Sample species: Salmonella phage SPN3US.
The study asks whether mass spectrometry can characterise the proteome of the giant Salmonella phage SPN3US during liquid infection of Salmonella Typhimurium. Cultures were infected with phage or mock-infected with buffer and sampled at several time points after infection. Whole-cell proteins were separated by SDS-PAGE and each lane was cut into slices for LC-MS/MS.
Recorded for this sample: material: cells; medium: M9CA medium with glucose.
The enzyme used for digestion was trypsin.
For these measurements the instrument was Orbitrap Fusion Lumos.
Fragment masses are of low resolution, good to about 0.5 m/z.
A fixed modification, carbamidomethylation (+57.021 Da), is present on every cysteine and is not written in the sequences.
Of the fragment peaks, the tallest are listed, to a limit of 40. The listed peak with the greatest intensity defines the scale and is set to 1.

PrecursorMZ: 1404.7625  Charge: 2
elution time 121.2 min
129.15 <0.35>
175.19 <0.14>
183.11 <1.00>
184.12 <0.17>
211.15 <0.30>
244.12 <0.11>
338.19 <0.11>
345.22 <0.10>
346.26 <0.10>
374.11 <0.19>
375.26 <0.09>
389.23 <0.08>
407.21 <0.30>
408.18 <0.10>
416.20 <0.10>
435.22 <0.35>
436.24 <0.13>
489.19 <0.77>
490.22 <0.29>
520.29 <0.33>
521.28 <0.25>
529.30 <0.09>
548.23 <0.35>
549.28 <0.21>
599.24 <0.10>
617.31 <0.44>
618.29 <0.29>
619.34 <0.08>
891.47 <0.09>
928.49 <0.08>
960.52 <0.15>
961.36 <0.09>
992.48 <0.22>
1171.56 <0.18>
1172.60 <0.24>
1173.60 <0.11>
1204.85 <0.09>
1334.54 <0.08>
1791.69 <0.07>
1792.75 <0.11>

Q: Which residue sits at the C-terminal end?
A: R, arginine.

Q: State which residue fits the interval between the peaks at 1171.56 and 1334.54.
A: The gap comes to 162.98. The residue that fits is tyrosine (Y), residue mass 163.06.

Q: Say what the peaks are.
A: y1 175.19; y3 345.22; y4 416.20; y5 529.30; y11 1171.56; y12 1334.54; y16²⁺ 928.49; y17²⁺ 992.48; b3 338.19; b4 435.22; b5 548.23; a4 407.21; a5 520.29; b4 iso1 436.24

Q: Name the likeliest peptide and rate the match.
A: {"(pyro)-QLLPIYDKPM(ox)IYYPLSTLMLAGIR": "confident, 98%"}

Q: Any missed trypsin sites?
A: None present.

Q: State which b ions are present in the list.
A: b3, b4 and b5.

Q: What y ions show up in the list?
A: y1, y3, y4, y5, y11, y12, y16 and y17.

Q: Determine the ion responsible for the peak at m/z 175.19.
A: The peak at m/z 175.19 belongs to y1, i.e. the last residue (R), charge 1+.